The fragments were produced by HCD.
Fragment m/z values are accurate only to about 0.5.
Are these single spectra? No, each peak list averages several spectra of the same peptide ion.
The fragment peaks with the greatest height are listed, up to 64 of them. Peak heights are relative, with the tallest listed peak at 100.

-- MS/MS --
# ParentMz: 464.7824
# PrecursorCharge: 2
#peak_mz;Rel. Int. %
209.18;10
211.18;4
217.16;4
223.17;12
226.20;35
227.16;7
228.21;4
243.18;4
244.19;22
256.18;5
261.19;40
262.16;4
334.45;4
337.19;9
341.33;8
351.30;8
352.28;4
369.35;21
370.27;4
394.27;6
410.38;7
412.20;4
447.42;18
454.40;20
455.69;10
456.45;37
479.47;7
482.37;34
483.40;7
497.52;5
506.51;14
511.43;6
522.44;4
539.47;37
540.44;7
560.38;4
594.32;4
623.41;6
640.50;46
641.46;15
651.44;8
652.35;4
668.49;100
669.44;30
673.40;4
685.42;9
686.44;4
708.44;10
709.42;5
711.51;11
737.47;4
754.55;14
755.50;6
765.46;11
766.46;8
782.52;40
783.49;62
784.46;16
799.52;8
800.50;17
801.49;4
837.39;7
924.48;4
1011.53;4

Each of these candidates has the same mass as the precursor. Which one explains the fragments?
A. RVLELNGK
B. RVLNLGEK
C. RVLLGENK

C.

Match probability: 99%
What each peak is: 243.18 -> y2-H2O, 244.19 -> y2-NH3, 256.18 -> b2, 261.19 -> y2, 337.19 -> y6²⁺, 341.33 -> a3, 351.30 -> b3-H2O, 369.35 -> b3, 370.27 -> b3+i, 447.42 -> y4, 454.40 -> a4, 455.69 -> parent-H2O²⁺, 482.37 -> b4, 483.40 -> b4+i, 511.43 -> a5, 522.44 -> b5-NH3, 539.47 -> b5, 540.44 -> b5+i, 560.38 -> y5, 651.44 -> b6-NH3, 652.35 -> b6-NH3+i, 668.49 -> b6, 669.44 -> b6+i, 673.40 -> y6, 754.55 -> y7-H2O or a7, 765.46 -> b7-NH3, 782.52 -> b7